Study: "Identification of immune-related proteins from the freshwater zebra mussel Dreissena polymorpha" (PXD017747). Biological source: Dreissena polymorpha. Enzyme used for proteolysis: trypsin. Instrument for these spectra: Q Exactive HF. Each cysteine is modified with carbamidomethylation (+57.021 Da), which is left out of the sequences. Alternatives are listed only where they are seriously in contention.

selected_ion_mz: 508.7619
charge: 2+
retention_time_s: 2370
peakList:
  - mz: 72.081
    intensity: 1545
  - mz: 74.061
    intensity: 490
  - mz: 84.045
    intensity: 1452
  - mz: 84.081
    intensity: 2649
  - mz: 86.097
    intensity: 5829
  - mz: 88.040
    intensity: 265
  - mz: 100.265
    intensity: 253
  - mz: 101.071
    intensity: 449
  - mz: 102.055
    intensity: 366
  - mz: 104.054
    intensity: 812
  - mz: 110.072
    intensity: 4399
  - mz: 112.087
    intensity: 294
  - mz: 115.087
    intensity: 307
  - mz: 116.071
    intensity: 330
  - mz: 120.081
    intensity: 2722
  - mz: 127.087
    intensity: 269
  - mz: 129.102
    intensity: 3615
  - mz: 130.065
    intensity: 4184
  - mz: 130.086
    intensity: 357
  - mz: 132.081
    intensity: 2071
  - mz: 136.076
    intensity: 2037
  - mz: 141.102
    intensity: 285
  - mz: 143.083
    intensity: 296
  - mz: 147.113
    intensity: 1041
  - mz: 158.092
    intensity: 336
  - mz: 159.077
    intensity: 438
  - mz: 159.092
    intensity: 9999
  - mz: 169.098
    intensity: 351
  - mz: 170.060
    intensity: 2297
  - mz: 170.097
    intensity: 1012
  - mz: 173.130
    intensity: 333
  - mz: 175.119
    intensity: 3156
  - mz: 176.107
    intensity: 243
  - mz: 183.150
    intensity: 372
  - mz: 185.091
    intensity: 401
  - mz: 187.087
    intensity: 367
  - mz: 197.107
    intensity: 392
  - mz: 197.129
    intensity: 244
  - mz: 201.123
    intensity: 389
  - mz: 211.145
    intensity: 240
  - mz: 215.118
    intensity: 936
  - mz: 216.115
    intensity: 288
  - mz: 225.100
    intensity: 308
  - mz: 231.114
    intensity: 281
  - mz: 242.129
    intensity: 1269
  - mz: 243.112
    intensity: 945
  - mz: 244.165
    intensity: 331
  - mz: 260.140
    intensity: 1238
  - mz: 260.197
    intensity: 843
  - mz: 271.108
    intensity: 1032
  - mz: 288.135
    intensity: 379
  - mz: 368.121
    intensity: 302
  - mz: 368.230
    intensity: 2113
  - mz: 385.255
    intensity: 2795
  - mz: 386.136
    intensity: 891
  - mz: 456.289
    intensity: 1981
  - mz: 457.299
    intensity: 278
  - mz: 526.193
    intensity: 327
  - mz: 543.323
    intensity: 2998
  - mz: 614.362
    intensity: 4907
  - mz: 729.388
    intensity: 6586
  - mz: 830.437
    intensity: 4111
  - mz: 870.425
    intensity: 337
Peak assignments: y1 +R 175.119, y3 +PI 385.255, y4 +A 456.289, y5 +S 543.323, y6 +A 614.362, y7 +D 729.388, y8 +T 830.437, b2 +WT 288.135, y1-NH3 158.092, y3-NH3 368.230, a2 260.140, int(AP-CO) 141.102, int(AS) 159.077, int(AP) 169.098, int(PI-CO) 183.150, int(PI) 211.145, imm(T) 74.061, imm(L/I) 86.097, imm(D) 88.040, imm(R-NH3) 112.087, imm(W) 159.092
Peptide candidates:
1. WTDASAPIR (0.99)
Modified residues: none
Chemical formula: C45H69N13O14
Precursor error: +0.5 ppm
Explained intensity: 53%
Cleavages seen: 7 of 8
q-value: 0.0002
Protein: Uncharacterized protein (DPMN_036568, A0A9D4M9N4)
Protein positions: 28-36
Organism: Dreissena polymorpha
Observed mass: 1015.509 Da
Residues whose order the peaks leave open: P7-I8